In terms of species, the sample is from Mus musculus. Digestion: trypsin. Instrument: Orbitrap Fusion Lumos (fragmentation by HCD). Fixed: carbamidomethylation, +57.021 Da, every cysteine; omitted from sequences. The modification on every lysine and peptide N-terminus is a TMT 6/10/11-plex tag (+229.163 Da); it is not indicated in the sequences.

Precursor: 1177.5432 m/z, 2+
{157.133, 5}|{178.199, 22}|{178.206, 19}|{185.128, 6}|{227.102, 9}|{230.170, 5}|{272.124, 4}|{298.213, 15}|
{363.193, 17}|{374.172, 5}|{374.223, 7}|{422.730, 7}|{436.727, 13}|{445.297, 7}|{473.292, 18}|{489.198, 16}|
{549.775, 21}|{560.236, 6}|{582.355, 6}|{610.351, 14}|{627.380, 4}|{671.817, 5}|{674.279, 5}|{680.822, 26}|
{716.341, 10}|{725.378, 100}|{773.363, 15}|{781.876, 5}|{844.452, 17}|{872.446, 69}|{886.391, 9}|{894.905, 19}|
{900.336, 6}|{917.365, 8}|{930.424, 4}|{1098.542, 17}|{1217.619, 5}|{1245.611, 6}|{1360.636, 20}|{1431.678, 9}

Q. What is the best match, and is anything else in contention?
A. GSVHDFPEFDANQDAEALY (secure, 99%)

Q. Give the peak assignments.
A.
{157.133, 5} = internal AL-CO|{178.199, 22} = n/a|{178.206, 19} = n/a|{185.128, 6} = internal AL|{227.102, 9} = internal PE|{230.170, 5} = cleaved tag|{272.124, 4} = internal AEA|{298.213, 15} = n/a|
{363.193, 17} = n/a|{374.172, 5} = internal FPE|{374.223, 7} = b2|{422.730, 7} = n/a|{436.727, 13} = n/a|{445.297, 7} = a3|{473.292, 18} = b3|{489.198, 16} = internal DFPE|
{549.775, 21} = n/a|{560.236, 6} = internal PEFDA|{582.355, 6} = a4|{610.351, 14} = b4|{627.380, 4} = n/a|{671.817, 5} = b10-H2O++|{674.279, 5} = internal PEFDAN|{680.822, 26} = b10++|
{716.341, 10} = b11++|{725.378, 100} = b5|{773.363, 15} = b12++|{781.876, 5} = n/a|{844.452, 17} = a6|{872.446, 69} = b6|{886.391, 9} = b14-NH3++|{894.905, 19} = b14++|
{900.336, 6} = n/a|{917.365, 8} = n/a|{930.424, 4} = b15++|{1098.542, 17} = b8|{1217.619, 5} = a9|{1245.611, 6} = b9|{1360.636, 20} = b10|{1431.678, 9} = b11